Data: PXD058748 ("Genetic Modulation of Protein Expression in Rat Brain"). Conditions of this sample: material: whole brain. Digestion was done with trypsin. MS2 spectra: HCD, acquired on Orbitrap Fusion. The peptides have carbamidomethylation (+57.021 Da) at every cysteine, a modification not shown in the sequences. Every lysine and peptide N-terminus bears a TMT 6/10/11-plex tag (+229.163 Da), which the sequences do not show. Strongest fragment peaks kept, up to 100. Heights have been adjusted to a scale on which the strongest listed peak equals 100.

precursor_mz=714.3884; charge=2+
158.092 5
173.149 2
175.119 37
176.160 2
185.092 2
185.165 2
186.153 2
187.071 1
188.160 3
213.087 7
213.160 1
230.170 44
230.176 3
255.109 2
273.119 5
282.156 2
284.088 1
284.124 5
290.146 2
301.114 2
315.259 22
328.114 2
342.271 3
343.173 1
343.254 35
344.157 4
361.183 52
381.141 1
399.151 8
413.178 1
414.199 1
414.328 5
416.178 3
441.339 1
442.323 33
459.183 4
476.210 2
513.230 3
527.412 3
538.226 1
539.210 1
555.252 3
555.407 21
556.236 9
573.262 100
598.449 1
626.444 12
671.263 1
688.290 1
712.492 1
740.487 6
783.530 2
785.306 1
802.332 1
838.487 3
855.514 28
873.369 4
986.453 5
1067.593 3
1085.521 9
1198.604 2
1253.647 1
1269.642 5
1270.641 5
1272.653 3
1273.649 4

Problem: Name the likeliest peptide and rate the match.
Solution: IVLANDPDADR (confident, 99%)

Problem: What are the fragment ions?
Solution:
573.262  y(5)
361.183  y(3)
230.170  cleaved tag
175.119  y(1)
343.254  b(1)
442.323  b(2)
855.514  b(6)
315.259  a(1)
555.407  b(3)
626.444  b(4)
556.236  y(5)-NH3
1085.521  y(10)
399.151  internal DPDA
213.087  internal DP
740.487  b(5)
158.092  y(1)-NH3
414.328  a(2)
986.453  y(9)
273.119  y(2)-NH3
284.124  internal PDA
459.183  y(4)-NH3
344.157  y(3)-NH3
873.369  y(8)
838.487  b(6)-NH3
1067.593  b(8)
527.412  a(3)
555.252  y(5)-H2O
290.146  y(2)
185.092  internal DP-CO
328.114  internal DPD
476.210  y(4)
301.114  internal AND
185.165  internal VL-CO
802.332  y(7)
414.199  internal LAND
213.160  internal VL
671.263  y(6)-NH3
343.173  y(3)-H2O
187.071  internal DA
712.492  a(5)
785.306  y(7)-NH3
688.290  y(6)
598.449  a(4)
1253.647  b(10)

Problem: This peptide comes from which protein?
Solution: Phosphoglucomutase 2 (Pgm2, F7FLB2), residues 348 to 358.

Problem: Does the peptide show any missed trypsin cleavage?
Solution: Count: 0.

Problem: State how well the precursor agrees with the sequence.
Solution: The calculated m/z equals 714.3882; accordingly, the error equals +0.2 ppm.